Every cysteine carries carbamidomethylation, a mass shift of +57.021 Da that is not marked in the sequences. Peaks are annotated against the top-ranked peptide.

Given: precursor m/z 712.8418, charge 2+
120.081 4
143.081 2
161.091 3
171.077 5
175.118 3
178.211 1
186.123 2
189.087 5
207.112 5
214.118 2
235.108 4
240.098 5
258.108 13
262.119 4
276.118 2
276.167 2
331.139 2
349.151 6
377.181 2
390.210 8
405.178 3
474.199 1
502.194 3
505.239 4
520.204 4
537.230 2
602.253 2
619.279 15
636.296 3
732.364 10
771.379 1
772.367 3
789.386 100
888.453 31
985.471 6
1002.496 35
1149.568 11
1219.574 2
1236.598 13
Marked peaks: 789.386 -> y_7 | 1002.496 -> y_9 | 888.453 -> y_8 | 619.279 -> y_5 | 258.108 -> b_3-H2O | 1236.598 -> y_11 | 1149.568 -> y_10 | 732.364 -> y_6 | 390.210 -> y_3 | 349.151 -> int. SFN | 985.471 -> y_9-NH3 | 171.077 -> b_2-H2O | 189.087 -> b_2 | 207.112 -> int. SF-CO | 235.108 -> int. SF | 262.119 -> int. FN | 520.204 -> b_5-NH3 | 505.239 -> y_4 | 120.081 -> immonium F | 772.367 -> y_7-NH3 | 405.178 -> b_4-H2O | 161.091 -> a_2 | 175.118 -> y_1 | 636.296 -> b_6 | 602.253 -> y_5-NH3 | 186.123 -> int. NV-CO | 537.230 -> b_5 | 1219.574 -> y_11-NH3 | 331.139 -> int. SFN-H2O | 276.167 -> y_2 | 214.118 -> int. NV | 276.118 -> b_3 | 771.379 -> y_7-H2O
What it could be:
  STSFNVGLNDNTR 99%
Modifications: none
Molecular formula: C58H93N19O23
Theoretical neutral mass: 1423.6692 Da
Precursor mass error: -0.1 ppm
Explained intensity: 96%
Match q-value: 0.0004
Organism: Trichoplusia ni
Neutral mass: 1423.669 Da
Residues whose order the peaks leave open: S1-T2

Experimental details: The study's record names Spodoptera frugiperda and Trichoplusia ni. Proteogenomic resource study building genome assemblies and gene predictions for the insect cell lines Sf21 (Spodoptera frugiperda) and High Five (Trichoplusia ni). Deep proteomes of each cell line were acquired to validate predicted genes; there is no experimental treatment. The sample: strain: High Five; material: cells; extract: tryptic peptides, high pH reversed-phase prefractionated; method: MaxQuant Andromeda peak list, HCD FTMS. The proteins had been digested by trypsin. Charge deconvolution was applied to those fragments whose charge was readable.